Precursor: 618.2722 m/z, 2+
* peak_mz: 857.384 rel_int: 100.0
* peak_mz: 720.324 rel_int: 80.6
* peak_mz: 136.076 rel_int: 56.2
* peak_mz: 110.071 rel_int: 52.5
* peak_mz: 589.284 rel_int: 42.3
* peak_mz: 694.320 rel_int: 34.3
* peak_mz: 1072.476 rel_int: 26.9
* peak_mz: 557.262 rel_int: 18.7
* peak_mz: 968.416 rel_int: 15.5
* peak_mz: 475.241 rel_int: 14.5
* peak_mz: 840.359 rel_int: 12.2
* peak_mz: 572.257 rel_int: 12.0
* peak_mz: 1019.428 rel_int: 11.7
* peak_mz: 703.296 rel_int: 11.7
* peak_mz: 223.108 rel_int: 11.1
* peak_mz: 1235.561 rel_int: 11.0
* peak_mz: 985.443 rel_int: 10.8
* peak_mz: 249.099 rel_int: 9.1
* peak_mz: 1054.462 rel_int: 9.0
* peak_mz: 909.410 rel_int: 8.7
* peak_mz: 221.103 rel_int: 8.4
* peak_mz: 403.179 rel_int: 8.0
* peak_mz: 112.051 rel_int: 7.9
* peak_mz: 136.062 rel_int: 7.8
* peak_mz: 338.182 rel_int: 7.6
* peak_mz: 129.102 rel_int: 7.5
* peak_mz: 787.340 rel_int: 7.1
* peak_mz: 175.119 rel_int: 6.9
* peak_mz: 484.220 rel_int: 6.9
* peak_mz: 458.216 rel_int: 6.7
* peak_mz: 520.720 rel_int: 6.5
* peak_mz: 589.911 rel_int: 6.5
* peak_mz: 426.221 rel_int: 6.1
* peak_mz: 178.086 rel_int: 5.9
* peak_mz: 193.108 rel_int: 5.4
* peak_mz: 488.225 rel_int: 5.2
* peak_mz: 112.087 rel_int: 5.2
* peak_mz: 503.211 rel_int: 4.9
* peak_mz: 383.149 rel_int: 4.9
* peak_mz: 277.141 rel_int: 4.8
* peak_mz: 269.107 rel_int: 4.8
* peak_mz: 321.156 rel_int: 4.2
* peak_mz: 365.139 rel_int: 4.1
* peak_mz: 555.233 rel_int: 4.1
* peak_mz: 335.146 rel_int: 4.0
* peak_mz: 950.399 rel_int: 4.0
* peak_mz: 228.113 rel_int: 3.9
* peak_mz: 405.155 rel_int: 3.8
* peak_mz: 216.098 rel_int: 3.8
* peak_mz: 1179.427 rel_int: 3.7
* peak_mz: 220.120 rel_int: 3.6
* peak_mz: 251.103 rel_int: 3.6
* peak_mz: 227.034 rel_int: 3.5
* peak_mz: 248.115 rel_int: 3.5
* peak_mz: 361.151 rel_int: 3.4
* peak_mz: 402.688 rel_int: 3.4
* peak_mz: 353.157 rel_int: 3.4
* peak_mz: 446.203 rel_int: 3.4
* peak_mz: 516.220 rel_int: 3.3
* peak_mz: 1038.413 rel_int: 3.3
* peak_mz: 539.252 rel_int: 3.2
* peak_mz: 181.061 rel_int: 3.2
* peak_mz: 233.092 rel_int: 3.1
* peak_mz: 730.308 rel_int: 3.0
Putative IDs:
1. YSQHMNHRY [99%]
Molecular formula: C53H74N18O15S; Calculated mass: 1234.5302 Da; Bond coverage: 8 of 8; Precursor neutral mass: 1234.530 Da
Labelled peaks: y2 at 338.182; y3 at 475.241; y4 at 589.284; y5 at 720.324; y6 at 857.384; y7 at 985.443; y8 at 1072.476; b2 at 251.103; b4 at 516.220; b8 at 1054.462; y2-NH3 at 321.156; y3-NH3 at 458.216; y4-NH3 at 572.257; y5-NH3 at 703.296; y6-NH3 at 840.359; y7-NH3 at 968.416; b2-H2O at 233.092; b3-H2O at 361.151; a2 at 223.108; a4 at 488.225; SQ internal at 216.098; HM internal at 269.107; SQH-H2O internal at 335.146; SQH internal at 353.157; HMN internal at 383.149; MNHR internal at 539.252; immonium H at 110.071; immonium R-NH3 at 112.087; immonium Y at 136.076

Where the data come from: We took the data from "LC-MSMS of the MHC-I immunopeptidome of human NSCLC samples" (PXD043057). Sample source (organism): Homo sapiens. Conditions of this sample: material: lung tumor tissue; clinical group: non-small cell lung carcinoma; extract: MHC class I immunoprecipitation (W6/32), eluted peptides. The samples were not digested with a protease. The experiment used orbitrap as its mass spectrometer.